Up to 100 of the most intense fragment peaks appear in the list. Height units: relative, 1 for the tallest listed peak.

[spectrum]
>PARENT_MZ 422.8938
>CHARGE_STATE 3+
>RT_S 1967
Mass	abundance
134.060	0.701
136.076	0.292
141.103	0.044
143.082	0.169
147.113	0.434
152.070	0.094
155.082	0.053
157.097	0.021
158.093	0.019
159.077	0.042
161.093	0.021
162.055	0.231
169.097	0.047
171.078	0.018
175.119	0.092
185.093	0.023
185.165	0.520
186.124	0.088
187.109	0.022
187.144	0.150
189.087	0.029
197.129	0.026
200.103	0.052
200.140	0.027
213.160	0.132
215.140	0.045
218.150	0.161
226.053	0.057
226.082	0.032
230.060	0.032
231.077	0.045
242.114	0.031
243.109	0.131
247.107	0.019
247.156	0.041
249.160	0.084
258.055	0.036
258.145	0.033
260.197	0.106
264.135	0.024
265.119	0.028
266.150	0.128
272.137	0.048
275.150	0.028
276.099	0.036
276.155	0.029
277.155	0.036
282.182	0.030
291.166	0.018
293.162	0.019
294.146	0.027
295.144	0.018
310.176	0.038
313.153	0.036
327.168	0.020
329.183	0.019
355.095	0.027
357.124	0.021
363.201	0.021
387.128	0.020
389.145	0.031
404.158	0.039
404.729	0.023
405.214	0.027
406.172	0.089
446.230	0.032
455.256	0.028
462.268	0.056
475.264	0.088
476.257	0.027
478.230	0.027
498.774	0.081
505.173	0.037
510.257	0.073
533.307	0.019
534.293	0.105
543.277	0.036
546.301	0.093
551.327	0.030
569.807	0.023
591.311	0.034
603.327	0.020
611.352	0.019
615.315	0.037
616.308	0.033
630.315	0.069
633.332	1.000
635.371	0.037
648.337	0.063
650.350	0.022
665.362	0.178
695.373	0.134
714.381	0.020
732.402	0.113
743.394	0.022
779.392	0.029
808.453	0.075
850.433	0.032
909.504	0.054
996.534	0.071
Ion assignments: 136.076 (imm. Y); 147.113 (y1); 200.103 (b3); 200.140 (y2-H2O); 218.150 (y2); 329.183 (y3-H2O); 404.729 (y6++); 455.256 (y7++); 478.230 (int. K(cam)YE); 498.774 (y8++); 510.257 (y4); 534.293 (y9++); 569.807 (y10++); 591.311 (int. IK(cam)YE); 695.373 (y5); 808.453 (y6); 909.504 (y7); 996.534 (y8)
Peptide call: GAAASTIK(cam)YEAK
Confidence: 90%
Modifications: carbamidomethylation on K8
Elemental formula: C55H91N15O19
Mass error: -1.6 ppm
Observed mass: 1265.660 Da
Order not shown by the fragments: G1-A2, Y9-E10

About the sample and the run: The analysed material came from Bombyx mori. Sample details: material: whole animal; time: egg, freshly laid (white); stage: egg. The protease used was trypsin. Acquisition details: instrument Orbitrap Exploris 480, fragmentation HCD.